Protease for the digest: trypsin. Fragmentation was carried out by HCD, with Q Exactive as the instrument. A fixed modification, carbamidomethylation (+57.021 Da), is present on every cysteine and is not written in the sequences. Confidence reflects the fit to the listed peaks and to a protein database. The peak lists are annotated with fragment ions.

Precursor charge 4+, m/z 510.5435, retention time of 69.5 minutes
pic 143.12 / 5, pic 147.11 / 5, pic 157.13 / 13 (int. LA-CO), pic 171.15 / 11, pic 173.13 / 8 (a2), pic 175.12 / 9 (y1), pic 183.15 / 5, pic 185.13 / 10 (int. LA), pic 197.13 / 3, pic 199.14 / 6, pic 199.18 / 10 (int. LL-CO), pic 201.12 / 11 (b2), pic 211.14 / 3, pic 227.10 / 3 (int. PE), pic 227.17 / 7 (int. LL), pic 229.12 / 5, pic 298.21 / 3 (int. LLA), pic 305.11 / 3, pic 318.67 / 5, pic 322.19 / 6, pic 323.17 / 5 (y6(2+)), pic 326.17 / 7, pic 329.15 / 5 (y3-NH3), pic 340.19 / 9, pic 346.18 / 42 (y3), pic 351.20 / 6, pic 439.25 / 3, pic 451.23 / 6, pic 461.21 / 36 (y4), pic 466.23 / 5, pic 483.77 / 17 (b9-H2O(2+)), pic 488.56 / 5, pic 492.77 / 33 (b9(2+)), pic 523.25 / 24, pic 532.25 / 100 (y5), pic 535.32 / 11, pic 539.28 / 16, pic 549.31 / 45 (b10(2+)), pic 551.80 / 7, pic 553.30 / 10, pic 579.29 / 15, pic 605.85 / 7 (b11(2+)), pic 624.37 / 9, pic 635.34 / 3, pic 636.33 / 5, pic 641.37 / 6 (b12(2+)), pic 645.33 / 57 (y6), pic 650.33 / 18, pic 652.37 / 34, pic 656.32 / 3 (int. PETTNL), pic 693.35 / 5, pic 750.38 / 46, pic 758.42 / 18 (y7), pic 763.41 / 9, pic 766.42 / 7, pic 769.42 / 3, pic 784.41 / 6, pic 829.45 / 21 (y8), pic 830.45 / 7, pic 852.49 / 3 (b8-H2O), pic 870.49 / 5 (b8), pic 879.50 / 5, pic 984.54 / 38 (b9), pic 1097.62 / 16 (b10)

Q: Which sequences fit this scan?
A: ISLKPETTNLLALLADNGR
Match confidence: 99%

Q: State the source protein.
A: Oligomycin sensitivity conferral protein (PSYICH_LOCUS4849, A0A9P0CPJ2), residues 95 to 113.

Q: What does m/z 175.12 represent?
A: The ion observed at m/z 175.12 is y1. It represents the last residue (R), charge 1+.

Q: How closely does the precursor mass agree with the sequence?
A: Compared with the calculated m/z (510.5428), the error amounts to +1.3 ppm.

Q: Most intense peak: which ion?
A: m/z 532.25 corresponds to y5, i.e. the last 5 residues (ADNGR), charge 1+.